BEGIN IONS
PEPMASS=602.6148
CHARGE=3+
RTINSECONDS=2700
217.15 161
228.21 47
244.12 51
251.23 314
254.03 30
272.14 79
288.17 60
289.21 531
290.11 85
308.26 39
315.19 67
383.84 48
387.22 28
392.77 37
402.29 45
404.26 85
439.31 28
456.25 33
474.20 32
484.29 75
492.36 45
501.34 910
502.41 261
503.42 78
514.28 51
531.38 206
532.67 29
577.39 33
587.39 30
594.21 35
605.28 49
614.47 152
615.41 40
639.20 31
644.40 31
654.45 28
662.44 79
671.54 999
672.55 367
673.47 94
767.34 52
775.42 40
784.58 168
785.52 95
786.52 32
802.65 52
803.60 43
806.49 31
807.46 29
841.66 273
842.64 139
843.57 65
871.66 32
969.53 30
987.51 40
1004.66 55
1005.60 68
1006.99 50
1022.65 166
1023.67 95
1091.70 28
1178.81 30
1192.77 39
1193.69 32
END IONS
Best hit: SEANEPSSYGIGLPDNR (0.99)
Mods: none
Elemental formula: C75H116N22O30
Monoisotopic mass: 1804.8228 Da
Precursor mass error: -0.1 ppm
Cleavages seen: 14 of 16
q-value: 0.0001
From protein: Serine/threonine protein phosphatase 2A 57 kDa regulatory subunit B' beta isoform (B'BETA, O04376)
Taxon: Arabidopsis thaliana
Matched peaks:
mz,ion
217.15,b(2)
251.23,y(4)++
288.17,b(3)
289.21,y(2)
402.29,b(4)
404.26,y(3)
501.34,y(4)
502.41,y(4) M+1
514.28,b(5)-NH3
531.38,b(5)
614.47,y(5)
615.41,y(5) M+1
654.45,y(6)-NH3
671.54,y(6)
672.55,y(6) M+1
784.58,y(7)
785.52,y(7) M+1
802.65,b(8)
841.66,y(8)
842.64,y(8) M+1
1004.66,y(9)
1022.65,b(10)
1023.67,b(10) M+1
1091.70,y(10)
1178.81,y(11)
1192.77,b(12)
1193.69,b(12) M+1

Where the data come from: The analysed material came from Arabidopsis thaliana. Experimental condition: genotype: DCS4 overexpression (Flag tag); treatment: immunoprecipitation bait DCS4 (Flag tag). Digested with trypsin. MS/MS on Orbitrap Fusion, fragmentation by HCD. Fragment masses are of low resolution, good to about 0.5 m/z.